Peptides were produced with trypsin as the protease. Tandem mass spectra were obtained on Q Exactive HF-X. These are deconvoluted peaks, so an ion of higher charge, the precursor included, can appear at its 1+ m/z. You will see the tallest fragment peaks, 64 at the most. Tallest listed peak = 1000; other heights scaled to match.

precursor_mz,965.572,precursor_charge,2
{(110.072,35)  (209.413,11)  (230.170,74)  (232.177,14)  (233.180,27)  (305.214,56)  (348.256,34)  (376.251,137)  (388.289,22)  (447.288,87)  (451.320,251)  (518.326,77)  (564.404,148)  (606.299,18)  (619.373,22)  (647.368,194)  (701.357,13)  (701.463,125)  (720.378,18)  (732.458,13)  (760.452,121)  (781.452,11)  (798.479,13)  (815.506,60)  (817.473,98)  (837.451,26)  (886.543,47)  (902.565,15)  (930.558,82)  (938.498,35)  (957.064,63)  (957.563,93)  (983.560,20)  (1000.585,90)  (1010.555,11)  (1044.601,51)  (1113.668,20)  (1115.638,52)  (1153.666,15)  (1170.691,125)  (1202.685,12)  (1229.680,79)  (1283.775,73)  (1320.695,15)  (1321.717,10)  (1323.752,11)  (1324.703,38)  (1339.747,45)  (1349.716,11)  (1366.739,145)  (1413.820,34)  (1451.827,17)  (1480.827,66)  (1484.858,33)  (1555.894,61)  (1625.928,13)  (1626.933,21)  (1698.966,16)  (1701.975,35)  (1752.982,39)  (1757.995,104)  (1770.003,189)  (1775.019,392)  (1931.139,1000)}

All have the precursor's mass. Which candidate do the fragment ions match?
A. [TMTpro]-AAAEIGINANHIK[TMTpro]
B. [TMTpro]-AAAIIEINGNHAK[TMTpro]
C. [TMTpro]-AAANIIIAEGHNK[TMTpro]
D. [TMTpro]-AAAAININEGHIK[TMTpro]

Answer: A

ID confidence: confident
Fragment assignments: 451.320 (y1); 564.404 (y2); 701.463 (y3); 815.506 (y4); 886.543 (y5); 1000.585 (y6); 1113.668 (y7); 1170.691 (y8); 1283.775 (y9); 376.251 (b1); 447.288 (b2); 518.326 (b3); 647.368 (b4); 760.452 (b5); 817.473 (b6); 930.558 (b7); 1044.601 (b8); 1115.638 (b9); 1229.680 (b10); 1366.739 (b11); 798.479 (y4-NH3); 983.560 (y6-NH3); 1153.666 (y8-NH3); 1349.716 (b11-NH3); 348.256 (a1); 619.373 (a4); 732.458 (a5); 902.565 (a7); 957.064 (precursor-NH3^2+); 110.072 (imm. H); 305.214 (intact tag); 957.563 (precursor-NH3^2+ 13C)